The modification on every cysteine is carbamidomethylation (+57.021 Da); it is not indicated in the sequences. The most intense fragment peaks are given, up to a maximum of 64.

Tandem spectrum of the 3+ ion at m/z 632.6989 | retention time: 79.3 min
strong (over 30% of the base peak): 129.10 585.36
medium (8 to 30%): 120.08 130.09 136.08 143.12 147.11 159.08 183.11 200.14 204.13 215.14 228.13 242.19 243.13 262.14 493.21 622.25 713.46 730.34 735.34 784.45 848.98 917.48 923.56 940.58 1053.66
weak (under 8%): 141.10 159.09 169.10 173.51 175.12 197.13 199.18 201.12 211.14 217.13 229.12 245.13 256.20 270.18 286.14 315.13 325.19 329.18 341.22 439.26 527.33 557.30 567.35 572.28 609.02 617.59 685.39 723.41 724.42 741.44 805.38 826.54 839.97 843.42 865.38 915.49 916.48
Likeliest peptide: AKESAQDILNLKPLIDK - 99%
Modifications: none | Precursor mass error: +1.1 ppm | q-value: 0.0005 | Stretches of unproven order: S4-D7, P13-I15
Fragment annotation: 129.10: y1-H2O | 130.09: y1-NH3 | 147.11: y1 | 183.11: b2-NH3 | 200.14: b2 | 262.14: y2 | 315.13: internal AQD | 329.18: b3 | 341.22: internal ILN | 439.26: internal PLID | 527.33: y9^2 | 567.35: y5-H2O | 585.36: y5 | 609.02: y16^3 | 713.46: y6 | 730.34: b7 | 784.45: y14^2 | 826.54: y7 | 839.97: y15-H2O^2 | 843.42: b8 | 848.98: y15^2 | 923.56: y8-NH3 | 940.58: y8 | 1053.66: y9

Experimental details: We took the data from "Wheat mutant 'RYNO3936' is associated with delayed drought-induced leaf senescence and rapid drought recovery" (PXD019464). Taxonomy: Triticum aestivum. Conditions of this sample: material: leaf. Enzymatic digestion was performed using trypsin. The spectra were recorded on Orbitrap Fusion.